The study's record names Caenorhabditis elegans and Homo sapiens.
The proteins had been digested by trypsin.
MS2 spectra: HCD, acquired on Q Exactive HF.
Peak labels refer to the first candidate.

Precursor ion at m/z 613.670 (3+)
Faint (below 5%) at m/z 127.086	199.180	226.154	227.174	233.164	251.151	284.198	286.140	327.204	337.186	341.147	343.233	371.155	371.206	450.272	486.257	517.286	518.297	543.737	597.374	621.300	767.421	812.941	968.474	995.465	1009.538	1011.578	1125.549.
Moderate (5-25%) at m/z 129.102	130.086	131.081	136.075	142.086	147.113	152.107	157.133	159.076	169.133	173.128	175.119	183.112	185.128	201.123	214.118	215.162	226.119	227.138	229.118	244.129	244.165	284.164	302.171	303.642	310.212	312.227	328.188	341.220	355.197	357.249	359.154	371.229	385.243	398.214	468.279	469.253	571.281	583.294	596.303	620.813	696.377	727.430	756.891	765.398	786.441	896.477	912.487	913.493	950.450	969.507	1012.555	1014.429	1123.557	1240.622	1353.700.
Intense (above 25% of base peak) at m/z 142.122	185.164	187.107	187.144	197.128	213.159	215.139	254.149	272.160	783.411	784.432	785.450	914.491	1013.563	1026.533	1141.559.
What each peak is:
y1+ +K: 147.113
y4+ +GGH: 398.214
y5+ +A: 469.253
y6+ +N: 583.294
y7+ +I: 696.377
y8+ +S: 783.411
y9+ +K(+58.01): 969.507
y10+ +G: 1026.533
y11+ +D: 1141.559
y11++: 571.281
y12+ +V: 1240.622
y12++: 620.813
y13+ +L: 1353.700
y16++ +LSA: 812.941
b2+ +LT: 215.139
y1-H2O+: 129.102
y1-NH3+: 130.086
y8-H2O+: 765.398
y11-H2O+: 1123.557
b2-H2O+: 197.128
b3-H2O+: 310.212
b5-H2O+: 468.279
a2+: 187.144
int LSA-H2O: 254.149
int LSA: 272.160
int ALV: 284.198
int TLS: 302.171
int LVD: 328.188
int DGK(+58.01): 359.154
int SALV: 371.229
int LSAL: 385.243
Proposed sequence: LTLSALVDGK(+58.01)SINAGGHK
Posterior probability: 75%